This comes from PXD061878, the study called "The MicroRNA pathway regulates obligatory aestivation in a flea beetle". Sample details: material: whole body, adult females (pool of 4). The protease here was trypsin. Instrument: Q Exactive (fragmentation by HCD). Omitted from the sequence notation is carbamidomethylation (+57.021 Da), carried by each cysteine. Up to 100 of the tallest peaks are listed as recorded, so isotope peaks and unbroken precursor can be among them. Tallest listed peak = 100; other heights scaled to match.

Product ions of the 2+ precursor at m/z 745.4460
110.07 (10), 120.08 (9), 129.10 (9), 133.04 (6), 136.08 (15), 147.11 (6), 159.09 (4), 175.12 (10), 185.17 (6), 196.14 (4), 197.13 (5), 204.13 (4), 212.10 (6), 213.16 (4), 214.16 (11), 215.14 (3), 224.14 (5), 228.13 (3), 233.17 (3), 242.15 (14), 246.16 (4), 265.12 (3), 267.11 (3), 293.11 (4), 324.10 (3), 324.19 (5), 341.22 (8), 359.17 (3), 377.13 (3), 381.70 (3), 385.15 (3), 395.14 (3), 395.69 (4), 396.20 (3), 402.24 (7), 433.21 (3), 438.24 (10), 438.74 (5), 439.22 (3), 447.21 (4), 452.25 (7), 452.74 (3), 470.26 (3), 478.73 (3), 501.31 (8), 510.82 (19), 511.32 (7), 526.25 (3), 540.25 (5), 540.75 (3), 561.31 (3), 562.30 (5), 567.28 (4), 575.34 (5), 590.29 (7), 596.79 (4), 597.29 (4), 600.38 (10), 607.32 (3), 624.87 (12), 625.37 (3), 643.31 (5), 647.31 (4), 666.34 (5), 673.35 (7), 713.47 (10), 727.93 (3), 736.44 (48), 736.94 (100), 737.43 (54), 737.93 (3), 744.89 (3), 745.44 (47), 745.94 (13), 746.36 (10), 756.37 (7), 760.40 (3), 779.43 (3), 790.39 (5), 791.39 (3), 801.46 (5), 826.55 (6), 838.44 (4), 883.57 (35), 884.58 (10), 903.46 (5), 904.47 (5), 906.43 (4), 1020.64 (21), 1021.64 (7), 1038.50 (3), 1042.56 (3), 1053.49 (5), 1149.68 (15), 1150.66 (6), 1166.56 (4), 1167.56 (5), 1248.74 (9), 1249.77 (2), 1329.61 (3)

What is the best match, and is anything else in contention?
QLVEHGLLVVGVAR
Estimated probability: 99%

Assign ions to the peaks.
110.07 imm. H, 175.12 y1, 185.17 int(LV-CO), 213.16 int(LV), 214.16 a2, 224.14 b2-H2O, 228.13 int(GVA), 242.15 b2, 246.16 y2, 267.11 int(EH), 324.19 b3-NH3, 341.22 b3, 402.24 y4, 452.25 b4-H2O, 470.26 b4, 501.31 y5, 510.82 y10++, 511.32 y10++ iso1, 575.34 y11++, 590.29 b5-NH3, 600.38 y6, 607.32 b5, 624.87 y12++, 625.37 y12++ iso1, 647.31 b6-NH3, 713.47 y7, 736.44 precursor-H2O++, 736.94 precursor-NH3++, 737.43 precursor-NH3++ iso1, 737.93 precursor-NH3++ iso2, 760.40 b7-NH3, 826.55 y8, 883.57 y9, 884.58 y9 iso1, 1020.64 y10, 1021.64 y10 iso1, 1149.68 y11, 1248.74 y12